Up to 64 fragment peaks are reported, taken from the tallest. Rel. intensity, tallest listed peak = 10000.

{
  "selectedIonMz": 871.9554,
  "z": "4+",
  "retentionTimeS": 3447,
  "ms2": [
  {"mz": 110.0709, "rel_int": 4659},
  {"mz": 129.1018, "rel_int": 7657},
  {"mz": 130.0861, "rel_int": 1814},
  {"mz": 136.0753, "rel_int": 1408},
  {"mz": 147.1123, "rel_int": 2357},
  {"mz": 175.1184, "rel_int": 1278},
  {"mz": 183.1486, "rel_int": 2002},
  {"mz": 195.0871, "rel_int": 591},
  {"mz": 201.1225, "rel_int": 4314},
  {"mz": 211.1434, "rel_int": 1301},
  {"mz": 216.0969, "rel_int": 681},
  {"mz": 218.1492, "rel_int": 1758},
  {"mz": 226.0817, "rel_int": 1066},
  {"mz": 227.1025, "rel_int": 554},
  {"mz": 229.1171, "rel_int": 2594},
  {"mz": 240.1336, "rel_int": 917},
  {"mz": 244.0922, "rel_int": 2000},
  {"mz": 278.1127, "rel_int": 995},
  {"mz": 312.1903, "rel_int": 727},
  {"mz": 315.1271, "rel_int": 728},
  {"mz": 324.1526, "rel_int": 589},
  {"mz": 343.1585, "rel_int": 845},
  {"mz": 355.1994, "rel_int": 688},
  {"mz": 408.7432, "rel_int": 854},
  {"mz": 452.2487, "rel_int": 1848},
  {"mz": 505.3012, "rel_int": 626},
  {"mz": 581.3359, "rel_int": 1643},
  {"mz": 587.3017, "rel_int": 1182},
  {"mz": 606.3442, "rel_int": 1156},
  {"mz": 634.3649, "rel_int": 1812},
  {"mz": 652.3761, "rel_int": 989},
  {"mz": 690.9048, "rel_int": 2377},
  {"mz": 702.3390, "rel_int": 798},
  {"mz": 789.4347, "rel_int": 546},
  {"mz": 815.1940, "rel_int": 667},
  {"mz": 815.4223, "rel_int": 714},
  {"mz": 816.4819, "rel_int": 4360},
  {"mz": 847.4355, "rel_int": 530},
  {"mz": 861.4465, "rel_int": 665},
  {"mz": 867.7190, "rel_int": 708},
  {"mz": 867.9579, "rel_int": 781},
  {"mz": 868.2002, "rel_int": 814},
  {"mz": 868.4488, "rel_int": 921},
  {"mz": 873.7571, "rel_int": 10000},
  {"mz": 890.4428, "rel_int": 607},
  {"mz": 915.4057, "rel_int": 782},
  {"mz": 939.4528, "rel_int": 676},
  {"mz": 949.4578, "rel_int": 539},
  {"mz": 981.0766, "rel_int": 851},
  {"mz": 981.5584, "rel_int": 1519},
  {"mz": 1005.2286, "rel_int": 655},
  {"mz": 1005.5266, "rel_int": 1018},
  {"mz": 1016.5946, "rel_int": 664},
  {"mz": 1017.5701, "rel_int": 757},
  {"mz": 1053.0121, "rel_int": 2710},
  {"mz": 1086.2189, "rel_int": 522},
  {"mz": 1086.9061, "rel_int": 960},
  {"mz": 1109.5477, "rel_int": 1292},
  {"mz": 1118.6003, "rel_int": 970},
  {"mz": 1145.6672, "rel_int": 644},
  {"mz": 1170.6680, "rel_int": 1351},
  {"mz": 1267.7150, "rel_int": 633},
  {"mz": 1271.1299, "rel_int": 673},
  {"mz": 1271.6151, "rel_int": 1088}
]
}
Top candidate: VENEAEKDLQC[Carbamidomethyl]HAPVRLDLPPEKPLTSSLAK (confidence 99%)
Chemical formula: C151H250N42O50S
Precursor mass error: -3.1 ppm
Intensity explained: 66%
From protein: Bromodomain-containing protein 7 (BRD7, Q9NPI1)
Residues: 97-127
Organism: Homo sapiens
Order not shown by the fragments: V1-E2, E4-D8, L9-H12, P14-D18, P21-E22, P24-L25, S27-L29
Fragment assignments:
immonium H	110.0709
y1-H2O	129.1018
y1-NH3	130.0861
y1	147.1123
int. LP-CO	183.1486
a2	201.1225
int. LP	211.1434
int. EN-CO	216.0969
y2	218.1492
int. EN-H2O	226.0817
int. PE	227.1025
b2	229.1171
int. EN	244.0922
int. PLT	312.1903
int. NEA	315.1271
int. PPE	324.1526
b3	343.1585
int. PEK	355.1994
y8^2+	408.7432
int. PPEK	452.2487
y5	505.3012
int. PVRLD	581.3359
y6	606.3442
y12^2+	634.3649
y13^2+	690.9048
b18^3+	702.3390
y8	816.4819
b23^3+	890.4428
b8	915.4057
y18^2+	981.0766
y19^2+	1016.5946
b18^2+	1053.0121
y29^3+	1086.2189
b19^2+	1109.5477
y11	1170.6680
y12	1267.7150
b22^2+	1271.1299

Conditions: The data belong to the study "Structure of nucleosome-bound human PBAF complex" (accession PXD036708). Sample: Homo sapiens. Recorded for this sample: strain: Expi293F; material: purified recombinant PBAF complex bound to acetylated nucleosome; treatment: DSS cross-linking with ADP-BeF3. Peptides were produced with trypsin as the protease. Fragmentation: HCD; instrument: Q Exactive.